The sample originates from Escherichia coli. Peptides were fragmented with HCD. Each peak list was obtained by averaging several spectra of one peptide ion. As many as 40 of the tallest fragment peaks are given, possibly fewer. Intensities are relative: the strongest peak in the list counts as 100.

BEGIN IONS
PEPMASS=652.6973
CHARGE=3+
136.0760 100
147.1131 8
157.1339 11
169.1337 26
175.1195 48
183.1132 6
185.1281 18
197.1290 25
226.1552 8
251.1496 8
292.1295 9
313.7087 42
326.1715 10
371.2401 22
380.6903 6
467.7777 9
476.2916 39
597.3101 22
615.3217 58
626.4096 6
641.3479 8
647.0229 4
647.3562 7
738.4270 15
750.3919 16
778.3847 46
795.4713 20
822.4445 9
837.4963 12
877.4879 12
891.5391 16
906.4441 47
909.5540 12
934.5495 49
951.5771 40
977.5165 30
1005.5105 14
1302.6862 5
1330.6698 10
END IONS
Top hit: (+57.02)-RVGGSTYQVPVEVRPVR
Confidence: very strong, 99%
Mods: carbamidomethylation on the N-terminus | Molecular formula: C85H142N28O25 | Explained intensity: 85% | Bond coverage: 8 of 16 | From protein: Small ribosomal subunit protein uS7 (rpsG, P02359) | Stretches of unproven order: R1-V2, G3-T6, P10-E12, V13-R14, P15-V16
Peak identities:
immonium Y: 136.0760
b6: 615.3217
y8-NH3: 934.5495
y1: 175.1195
b8: 906.4441
b7: 778.3847
y5(2+): 313.7087
y8: 951.5771
y8(2+): 476.2916
a9: 977.5165
internal VP-CO: 169.1337
internal VP: 197.1290
b6-H2O: 597.3101
y3: 371.2401
a7: 750.3919
y6-NH3: 738.4270
b9: 1005.5105
y7-NH3: 837.4963
b12: 1330.6698
internal PVE: 326.1715
y8-NH3(2+): 467.7777
y15(2+): 822.4445
internal YQ: 292.1295
parent-NH3(3+) isotope: 647.3562
y5: 626.4096
b7-H2O(2+): 380.6903
a12: 1302.6862
parent-NH3(3+): 647.0229